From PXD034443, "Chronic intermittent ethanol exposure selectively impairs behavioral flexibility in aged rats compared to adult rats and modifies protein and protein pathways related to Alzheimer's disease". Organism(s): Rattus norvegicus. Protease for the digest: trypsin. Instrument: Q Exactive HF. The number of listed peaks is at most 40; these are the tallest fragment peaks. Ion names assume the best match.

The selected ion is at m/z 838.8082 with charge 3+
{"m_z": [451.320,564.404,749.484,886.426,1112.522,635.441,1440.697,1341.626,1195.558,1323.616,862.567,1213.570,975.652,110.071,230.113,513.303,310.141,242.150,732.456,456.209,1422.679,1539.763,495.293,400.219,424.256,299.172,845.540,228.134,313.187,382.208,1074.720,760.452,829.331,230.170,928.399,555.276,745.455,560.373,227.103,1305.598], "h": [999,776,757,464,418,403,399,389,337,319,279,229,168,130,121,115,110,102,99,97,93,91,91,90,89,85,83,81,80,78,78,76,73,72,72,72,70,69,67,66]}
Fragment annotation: y1 at 451.320, y2 at 564.404, y3 at 635.441, y4 at 749.484, y5 at 862.567, y6 at 975.652, y7 at 1074.720, b3 at 242.150, b4 at 313.187, b5 at 400.219, b6 at 513.303, b10 at 886.426, b12 at 1112.522, b13 at 1213.570, b14 at 1341.626, b15 at 1440.697, b16 at 1539.763, y4-NH3 at 732.456, y5-NH3 at 845.540, b5-H2O at 382.208, b6-H2O at 495.293, b13-H2O at 1195.558, b14-H2O at 1323.616, b15-H2O at 1422.679, internal PE at 227.103, internal QV at 228.134, internal TQ at 230.113, internal INA at 299.172, internal PETQ at 456.209, internal PETQV at 555.276
Shortlist: {"LGAASLGSNDPETQVVLINAIK(+304.21)": "99%"}
PTMs: a TMTpro tag on K22; Molecular formula: C104[13C]7H189N27[15N]2O36; Calculated mass: 2513.4026 Da; Precursor error: +0.1 ppm; Matched intensity: 90%; Neutral mass: 2513.403 Da; Order taken from the database: L1-A3, G7-D10, P11-E12